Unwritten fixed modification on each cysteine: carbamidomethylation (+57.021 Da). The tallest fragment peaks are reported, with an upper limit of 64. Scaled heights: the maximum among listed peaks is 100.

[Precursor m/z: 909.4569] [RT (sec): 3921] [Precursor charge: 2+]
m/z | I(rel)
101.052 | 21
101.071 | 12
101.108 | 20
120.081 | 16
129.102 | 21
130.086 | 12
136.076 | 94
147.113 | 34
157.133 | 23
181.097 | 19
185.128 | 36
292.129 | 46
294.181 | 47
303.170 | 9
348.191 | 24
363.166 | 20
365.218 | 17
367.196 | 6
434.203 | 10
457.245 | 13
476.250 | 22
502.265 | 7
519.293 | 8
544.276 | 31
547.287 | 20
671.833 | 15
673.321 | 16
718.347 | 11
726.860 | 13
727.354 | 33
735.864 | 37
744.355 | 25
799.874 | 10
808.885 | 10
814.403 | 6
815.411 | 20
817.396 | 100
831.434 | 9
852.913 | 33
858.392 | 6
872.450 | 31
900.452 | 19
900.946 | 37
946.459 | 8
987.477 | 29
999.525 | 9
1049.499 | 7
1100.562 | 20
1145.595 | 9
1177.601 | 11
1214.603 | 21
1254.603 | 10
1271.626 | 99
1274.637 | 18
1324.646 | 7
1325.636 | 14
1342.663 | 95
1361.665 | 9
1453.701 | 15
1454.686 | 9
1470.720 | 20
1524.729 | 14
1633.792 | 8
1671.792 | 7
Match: LAYQAGNLDKAESYFK
Certainty: uncertain
Other candidates: LAYQAGNIDKAESYFK (uncertain)
Leucine and isoleucine cannot be told apart here.
Neutral mass: 1816.899 Da
Fragment matches (first sequence): [(147.113, "y1+"), (294.181, "y2+"), (457.245, "y3+"), (544.276, "y4+"), (673.321, "y5+"), (744.355, "y6+"), (872.450, "y7+"), (987.477, "y8+"), (1100.562, "y9+"), (1214.603, "y10+"), (1271.626, "y11+"), (1342.663, "y12+"), (671.833, "y12++"), (1470.720, "y13+"), (735.864, "y13++"), (1633.792, "y14+"), (817.396, "y14++"), (852.913, "y15++"), (185.128, "b2+"), (348.191, "b3+"), (476.250, "b4+"), (547.287, "b5+"), (718.347, "b7+"), (831.434, "b8+"), (946.459, "b9+"), (1145.595, "b11+"), (1274.637, "b12+"), (1361.665, "b13+"), (1524.729, "b14+"), (1671.792, "b15+"), (129.102, "y1-H2O+"), (130.086, "y1-NH3+"), (1254.603, "y11-NH3+"), (1324.646, "y12-H2O+"), (1325.636, "y12-NH3+"), (1453.701, "y13-NH3+"), (726.860, "y13-H2O++"), (727.354, "y13-NH3++"), (808.885, "y14-NH3++"), (814.403, "b8-NH3+"), (157.133, "a2+"), (519.293, "a5+"), (900.452, "prec-H2O++"), (900.946, "prec-NH3++"), (292.129, "internal-YQ"), (363.166, "internal-AYQ"), (434.203, "internal-AYQA"), (101.071, "immonium Q"), (101.108, "immonium K"), (120.081, "immonium F"), (136.076, "immonium Y")]

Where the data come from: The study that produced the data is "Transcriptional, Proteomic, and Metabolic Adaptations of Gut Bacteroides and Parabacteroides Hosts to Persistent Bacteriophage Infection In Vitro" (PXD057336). Proteolysis: trypsin. Instrument: Orbitrap Exploris 480 (fragmentation by HCD).